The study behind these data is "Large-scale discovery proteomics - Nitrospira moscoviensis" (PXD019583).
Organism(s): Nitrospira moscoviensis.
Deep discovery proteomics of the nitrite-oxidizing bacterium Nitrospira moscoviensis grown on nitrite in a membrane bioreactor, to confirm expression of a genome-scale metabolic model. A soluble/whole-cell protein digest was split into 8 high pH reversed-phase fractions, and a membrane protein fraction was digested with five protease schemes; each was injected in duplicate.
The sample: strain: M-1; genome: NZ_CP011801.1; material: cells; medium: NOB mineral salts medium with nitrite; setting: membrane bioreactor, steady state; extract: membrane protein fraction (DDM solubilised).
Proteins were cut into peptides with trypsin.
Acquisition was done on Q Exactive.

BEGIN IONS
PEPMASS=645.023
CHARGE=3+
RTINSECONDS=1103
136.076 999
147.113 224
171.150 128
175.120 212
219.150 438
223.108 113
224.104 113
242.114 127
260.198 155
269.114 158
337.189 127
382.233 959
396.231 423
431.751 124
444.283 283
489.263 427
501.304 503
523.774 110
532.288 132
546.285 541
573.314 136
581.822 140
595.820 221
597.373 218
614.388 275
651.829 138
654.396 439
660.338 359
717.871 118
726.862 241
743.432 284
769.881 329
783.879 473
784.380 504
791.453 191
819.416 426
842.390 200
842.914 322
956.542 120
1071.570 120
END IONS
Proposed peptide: LVRVEGHADNVEIGPSLK
Assignment confidence: 99%
Mods: none | Chemical formula: C84H141N25O27 | Calculated mass: 1932.0429 Da | Explained intensity: 46% | From protein: OmpA-like domain-containing protein (NITMOv2_0169, A0A0K2G6X2) | Location: 345-362 | Organism: Nitrospira moscoviensis | Observed mass: 1932.047 Da | Order not shown by the fragments: L1-E5, P15-S16
Fragment matches:
m/z 147.113: y1
m/z 224.104: internal GPS-H2O
m/z 242.114: internal GPS
m/z 260.198: y2
m/z 396.231: b7++
m/z 431.751: b8++
m/z 444.283: y4
m/z 489.263: b9++
m/z 501.304: y5
m/z 546.285: b10++
m/z 595.820: b11++
m/z 597.373: b5
m/z 614.388: y6
m/z 651.829: b12-NH3++
m/z 654.396: b6
m/z 660.338: b12++
m/z 743.432: y7
m/z 791.453: b7
m/z 956.542: y9
m/z 1071.570: y10